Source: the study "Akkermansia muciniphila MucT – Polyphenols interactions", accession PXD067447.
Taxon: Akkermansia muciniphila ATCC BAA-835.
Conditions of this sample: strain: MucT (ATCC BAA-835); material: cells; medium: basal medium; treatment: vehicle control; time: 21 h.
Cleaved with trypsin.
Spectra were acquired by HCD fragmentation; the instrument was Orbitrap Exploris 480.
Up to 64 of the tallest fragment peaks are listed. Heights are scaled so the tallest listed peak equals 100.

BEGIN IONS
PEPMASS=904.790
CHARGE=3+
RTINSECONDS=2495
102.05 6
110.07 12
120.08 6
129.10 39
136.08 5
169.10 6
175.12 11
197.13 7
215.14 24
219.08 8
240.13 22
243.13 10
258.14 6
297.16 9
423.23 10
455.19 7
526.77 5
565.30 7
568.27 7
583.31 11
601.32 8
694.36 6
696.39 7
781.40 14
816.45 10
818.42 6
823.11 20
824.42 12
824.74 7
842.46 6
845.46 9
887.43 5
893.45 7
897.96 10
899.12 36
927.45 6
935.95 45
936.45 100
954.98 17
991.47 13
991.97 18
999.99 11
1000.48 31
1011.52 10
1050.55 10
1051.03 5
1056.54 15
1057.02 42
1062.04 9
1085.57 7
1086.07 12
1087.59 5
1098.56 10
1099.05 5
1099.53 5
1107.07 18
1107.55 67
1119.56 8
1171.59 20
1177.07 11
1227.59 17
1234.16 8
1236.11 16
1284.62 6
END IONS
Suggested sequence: EIEKTLQPWMSVFYDETGAVGRR [90%]
Mods: none | Formula: C121H186N32O37S | Calculated mass: 2711.3377 Da | Residues the ladder does not order: E1-I2, E3-T5, W9-D15, E16-R22
Fragment assignments: {"y16²⁺": 935.95, "precursor-NH3³⁺": 899.12, "a2": 215.14, "y17-NH3²⁺ iso1": 991.97, "y17-NH3²⁺": 991.47, "b5-H2O": 583.31, "y1": 175.12, "y17²⁺": 999.99, "b2": 243.13, "y8²⁺": 423.23, "y8": 845.46, "b5": 601.32, "b6-H2O": 696.39, "F immonium": 120.08, "a1": 102.05, "b7": 842.46, "Y immonium": 136.08, "y15²⁺": 887.43}